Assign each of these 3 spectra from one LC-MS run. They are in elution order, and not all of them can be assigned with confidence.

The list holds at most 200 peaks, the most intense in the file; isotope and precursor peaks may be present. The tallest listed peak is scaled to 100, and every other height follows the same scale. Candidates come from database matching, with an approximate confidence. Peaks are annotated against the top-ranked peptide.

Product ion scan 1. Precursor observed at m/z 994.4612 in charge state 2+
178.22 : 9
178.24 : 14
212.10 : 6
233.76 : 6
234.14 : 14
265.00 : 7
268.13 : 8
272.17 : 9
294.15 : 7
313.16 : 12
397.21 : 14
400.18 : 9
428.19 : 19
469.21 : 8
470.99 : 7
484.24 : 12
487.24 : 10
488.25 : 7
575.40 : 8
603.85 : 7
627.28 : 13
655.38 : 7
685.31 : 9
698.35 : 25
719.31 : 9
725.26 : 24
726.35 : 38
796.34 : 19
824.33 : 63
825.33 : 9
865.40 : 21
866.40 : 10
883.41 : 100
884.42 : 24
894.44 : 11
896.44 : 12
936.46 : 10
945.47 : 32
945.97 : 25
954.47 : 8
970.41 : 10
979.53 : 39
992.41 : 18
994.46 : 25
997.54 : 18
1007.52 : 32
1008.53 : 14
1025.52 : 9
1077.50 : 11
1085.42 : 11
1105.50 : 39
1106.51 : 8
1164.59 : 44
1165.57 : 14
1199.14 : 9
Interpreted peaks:
y2+: 234.14
b3-H3PO4+: 313.16
y3+: 397.21
int. PTSN: 400.18
b4-H3PO4+: 428.19
y4+: 484.24
b6-H3PO4+: 627.28
y6+: 685.31
b6+: 725.26
b7-H3PO4+: 726.35
a7+: 796.34
b7+: 824.33
b7+ 13C: 825.33
y8-H2O+: 865.40
y8-H2O+ 13C: 866.40
y8+: 883.41
y8+ 13C: 884.42
b9-H3PO4+: 894.44
parent-H3PO4++: 945.47
parent-H3PO4++ 13C: 945.97
b9+: 992.41
parent++: 994.46
b10-H3PO4+: 1007.52
b10-H3PO4+ 13C: 1008.53
a10+: 1077.50
b10+: 1105.50
b10+ 13C: 1106.51
y11+: 1164.59
Putative IDs:
1) RSS(ph)DQAVPAIPTSNSYSK 0.65
2) RS(ph)SDQAVPAIPTSNSYSK 0.35

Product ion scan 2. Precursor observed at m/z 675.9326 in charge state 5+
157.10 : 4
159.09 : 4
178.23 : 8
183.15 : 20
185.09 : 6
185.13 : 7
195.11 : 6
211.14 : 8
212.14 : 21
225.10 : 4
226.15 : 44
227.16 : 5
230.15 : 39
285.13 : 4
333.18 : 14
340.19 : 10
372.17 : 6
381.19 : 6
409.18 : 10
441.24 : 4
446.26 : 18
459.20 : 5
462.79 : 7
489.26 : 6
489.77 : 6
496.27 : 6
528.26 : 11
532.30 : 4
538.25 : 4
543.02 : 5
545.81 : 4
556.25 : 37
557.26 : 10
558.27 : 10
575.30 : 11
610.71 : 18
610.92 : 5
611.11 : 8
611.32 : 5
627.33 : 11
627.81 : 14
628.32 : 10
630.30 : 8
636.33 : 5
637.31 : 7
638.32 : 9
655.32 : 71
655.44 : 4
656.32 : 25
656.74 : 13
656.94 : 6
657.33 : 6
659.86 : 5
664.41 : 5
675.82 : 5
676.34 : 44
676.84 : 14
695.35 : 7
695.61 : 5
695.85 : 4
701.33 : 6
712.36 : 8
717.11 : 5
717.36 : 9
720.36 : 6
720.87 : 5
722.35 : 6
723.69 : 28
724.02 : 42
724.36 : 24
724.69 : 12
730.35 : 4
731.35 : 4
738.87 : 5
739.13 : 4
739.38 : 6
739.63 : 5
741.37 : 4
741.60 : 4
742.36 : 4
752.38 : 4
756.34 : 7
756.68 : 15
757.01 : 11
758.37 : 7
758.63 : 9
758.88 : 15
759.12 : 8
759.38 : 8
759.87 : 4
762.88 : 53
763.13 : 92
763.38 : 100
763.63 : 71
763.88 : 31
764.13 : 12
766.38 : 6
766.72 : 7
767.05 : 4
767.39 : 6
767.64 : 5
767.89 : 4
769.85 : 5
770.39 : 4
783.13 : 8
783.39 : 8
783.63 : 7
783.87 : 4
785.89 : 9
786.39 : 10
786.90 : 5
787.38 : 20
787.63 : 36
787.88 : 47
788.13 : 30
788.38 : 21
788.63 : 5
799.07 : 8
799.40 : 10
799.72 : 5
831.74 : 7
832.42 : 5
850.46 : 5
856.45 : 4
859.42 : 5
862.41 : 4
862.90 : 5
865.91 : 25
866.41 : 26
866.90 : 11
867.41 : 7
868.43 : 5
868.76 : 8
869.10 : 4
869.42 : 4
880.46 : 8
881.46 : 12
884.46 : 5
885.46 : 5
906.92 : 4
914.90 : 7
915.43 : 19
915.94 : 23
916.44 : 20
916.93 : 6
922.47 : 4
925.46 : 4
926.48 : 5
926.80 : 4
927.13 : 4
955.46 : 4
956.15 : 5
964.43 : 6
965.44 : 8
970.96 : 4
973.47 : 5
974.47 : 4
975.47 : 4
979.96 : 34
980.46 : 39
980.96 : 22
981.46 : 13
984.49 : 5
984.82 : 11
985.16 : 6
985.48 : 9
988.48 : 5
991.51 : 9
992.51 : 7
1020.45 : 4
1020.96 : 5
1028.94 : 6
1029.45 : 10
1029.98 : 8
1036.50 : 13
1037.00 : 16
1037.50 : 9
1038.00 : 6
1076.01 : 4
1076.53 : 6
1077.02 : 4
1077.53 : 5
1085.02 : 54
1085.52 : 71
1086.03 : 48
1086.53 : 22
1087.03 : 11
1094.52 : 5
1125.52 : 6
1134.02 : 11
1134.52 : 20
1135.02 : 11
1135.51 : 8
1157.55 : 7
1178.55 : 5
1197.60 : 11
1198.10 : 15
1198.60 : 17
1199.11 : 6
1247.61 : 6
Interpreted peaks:
b2-H2O+: 212.14
b2+: 230.15
y3+: 333.18
int. PIE: 340.19
int. SHF: 372.17
int. PSSH: 409.18
y4+: 446.26
int. SSHF: 459.20
y9-H3PO4++: 496.27
int. PSSHF: 556.25
int. PSSHF 13C: 557.26
y5+: 575.30
b6+: 638.32
int. PSSHFV: 655.32
int. PSSHFV 13C: 656.32
int. PSSHFV 13C2: 657.33
y6+: 712.36
y12-H3PO4++: 720.36
y12-H3PO4++ 13C: 720.87
y18+++: 756.34
y13-H3PO4++: 785.89
y13-H3PO4++ 13C: 786.39
y13-H3PO4++ 13C2: 786.90
y14-H3PO4++: 865.91
y14-H3PO4++ 13C: 866.41
y14-H3PO4++ 13C2: 866.90
y14-H3PO4++ 13C3: 867.41
b8+: 884.46
b8+ 13C: 885.46
y14++: 914.90
y15-H3PO4++: 915.43
y15-H3PO4++ 13C: 915.94
y15-H3PO4++ 13C2: 916.44
y15-H3PO4++ 13C3: 916.93
y15++: 964.43
y16-H3PO4++: 979.96
y16-H3PO4++ 13C: 980.46
y16-H3PO4++ 13C2: 980.96
y16-H3PO4++ 13C3: 981.46
y9-H3PO4+: 991.51
y9-H3PO4+ 13C: 992.51
y16-NH3++: 1020.45
y16-NH3++ 13C: 1020.96
y16++: 1028.94
y17-H3PO4++: 1036.50
y17-H3PO4++ 13C: 1037.00
y17-H3PO4++ 13C2: 1037.50
y17-H3PO4++ 13C3: 1038.00
y18-H3PO4++: 1085.02
y18-H3PO4++ 13C: 1085.52
y18-H3PO4++ 13C2: 1086.03
y18-H3PO4++ 13C3: 1086.53
y18-NH3++: 1125.52
y18++: 1134.02
y18++ 13C: 1134.52
y18++ 13C2: 1135.02
y18++ 13C3: 1135.51
y20-H3PO4++: 1197.60
y20-H3PO4++ 13C: 1198.10
y20-H3PO4++ 13C2: 1198.60
y20-H3PO4++ 13C3: 1199.11
Putative IDs:
1) TKPSSHFVPKPIEVC(cam)MYREPS(ph)LHEIGEK 0.99

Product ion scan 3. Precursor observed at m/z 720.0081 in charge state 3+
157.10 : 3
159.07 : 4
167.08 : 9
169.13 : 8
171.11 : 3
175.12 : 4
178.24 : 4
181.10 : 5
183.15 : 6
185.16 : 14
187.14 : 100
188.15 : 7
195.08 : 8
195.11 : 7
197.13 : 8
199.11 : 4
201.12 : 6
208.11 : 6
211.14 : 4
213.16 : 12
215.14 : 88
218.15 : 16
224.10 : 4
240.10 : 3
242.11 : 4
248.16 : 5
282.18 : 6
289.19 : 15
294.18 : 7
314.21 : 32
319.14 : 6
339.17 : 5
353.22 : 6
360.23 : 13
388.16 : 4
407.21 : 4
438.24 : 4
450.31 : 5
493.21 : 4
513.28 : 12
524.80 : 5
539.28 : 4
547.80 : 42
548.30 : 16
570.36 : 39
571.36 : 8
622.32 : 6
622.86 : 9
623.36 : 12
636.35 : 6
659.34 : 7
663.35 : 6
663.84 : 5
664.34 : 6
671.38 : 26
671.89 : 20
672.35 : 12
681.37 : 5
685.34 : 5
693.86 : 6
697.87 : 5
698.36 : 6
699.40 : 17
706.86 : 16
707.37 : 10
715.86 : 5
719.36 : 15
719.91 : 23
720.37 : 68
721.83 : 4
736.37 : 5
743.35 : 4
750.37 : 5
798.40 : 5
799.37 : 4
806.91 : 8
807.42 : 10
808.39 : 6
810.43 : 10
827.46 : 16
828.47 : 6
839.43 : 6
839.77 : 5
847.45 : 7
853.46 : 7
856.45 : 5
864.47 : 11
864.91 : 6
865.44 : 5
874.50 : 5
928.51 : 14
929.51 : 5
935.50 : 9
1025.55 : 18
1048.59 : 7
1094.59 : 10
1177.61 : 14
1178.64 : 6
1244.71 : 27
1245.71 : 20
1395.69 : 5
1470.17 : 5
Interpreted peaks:
int. PT-CO: 171.11
int. PT-H2O: 181.10
int. LV-CO: 185.16
a2+: 187.14
a2+ 13C: 188.15
b2-H2O+: 197.13
int. PT: 199.11
y2-NH3+: 201.12
int. LV: 213.16
b2+: 215.14
y2+: 218.15
int. PLA: 282.18
y3+: 289.19
b3+: 314.21
int. PLAA: 353.22
y4+: 360.23
y10++: 513.28
y11-H3PO4++: 547.80
y11-H3PO4++ 13C: 548.30
y6+: 570.36
y6+ 13C: 571.36
y7+: 699.40
y8-NH3+: 810.43
y8+: 827.46
y8+ 13C: 828.47
y9+: 928.51
y9+ 13C: 929.51
y10+: 1025.55
y11-H3PO4+: 1094.59
Putative IDs:
1) TLVLSSS(ph)PTS(ph)PTQEPLAAAK 0.55
2) TLVLSS(ph)SPTS(ph)PTQEPLAAAK 0.20
3) TLVLS(ph)SSPTS(ph)PTQEPLAAAK 0.15

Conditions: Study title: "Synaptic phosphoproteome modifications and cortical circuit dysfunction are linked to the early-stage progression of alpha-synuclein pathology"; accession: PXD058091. Source species: Mus musculus. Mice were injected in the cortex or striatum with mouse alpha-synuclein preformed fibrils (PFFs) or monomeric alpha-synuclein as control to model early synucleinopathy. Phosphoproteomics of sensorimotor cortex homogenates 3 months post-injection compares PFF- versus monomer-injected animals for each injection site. Sample conditions: strain: C57; material: sensorimotor cortex homogenate; treatment: alpha-synuclein preformed fibrils; time: 3 months post-injection; extract: phosphopeptide enrichment (PolyMAC). enzyme=trypsin. Mass spectrometer: Orbitrap Fusion Lumos. Fragmentation method: HCD.